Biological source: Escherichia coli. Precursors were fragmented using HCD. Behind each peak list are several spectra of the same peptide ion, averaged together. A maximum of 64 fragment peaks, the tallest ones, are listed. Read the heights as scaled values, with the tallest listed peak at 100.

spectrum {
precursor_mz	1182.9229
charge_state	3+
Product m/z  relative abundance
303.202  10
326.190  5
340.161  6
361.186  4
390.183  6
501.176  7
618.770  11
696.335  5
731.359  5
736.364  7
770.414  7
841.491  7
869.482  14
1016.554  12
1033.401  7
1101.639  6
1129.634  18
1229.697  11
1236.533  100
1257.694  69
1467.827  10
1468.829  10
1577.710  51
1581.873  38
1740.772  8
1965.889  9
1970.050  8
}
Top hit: LIRDSGQVFLQPLNPQYPMIPC[+57.0215]NESC[+57.0215]SVVGK, 0.90
Mods: carbamidomethylation on C22 and carbamidomethylation on C26; Molecular formula: C155H248N42O47S3; Calculated mass: 3545.7469 Da; Cleavages seen: 12 of 30; Order taken from the database: L1-Q7, P12-L13, P15-Q16, P18-I20, P21-E24, S25-V28, V29-K31
Fragment ions:
| m/z | ion |
|---|---|
| 1236.533 | y11 |
| 1257.694 | b11 |
| 1577.710 | y14 |
| 1581.873 | b14 |
| 1129.634 | b10 |
| 869.482 | b8 |
| 1016.554 | b9 |
| 1229.697 | a11 |
| 618.770 | y11²⁺ |
| 1468.829 | b13 iso1 |
| 303.202 | y3 |
| 1467.827 | b13 |
| 1965.889 | y17 |
| 1970.050 | b17 |
| 1740.772 | y15 |
| 770.414 | b7 |
| 736.364 | y7 |
| 501.176 | int PC[+57.0215]NE |
| 841.491 | a8 |
| 1101.639 | a10 |
| 340.161 | int NPQ |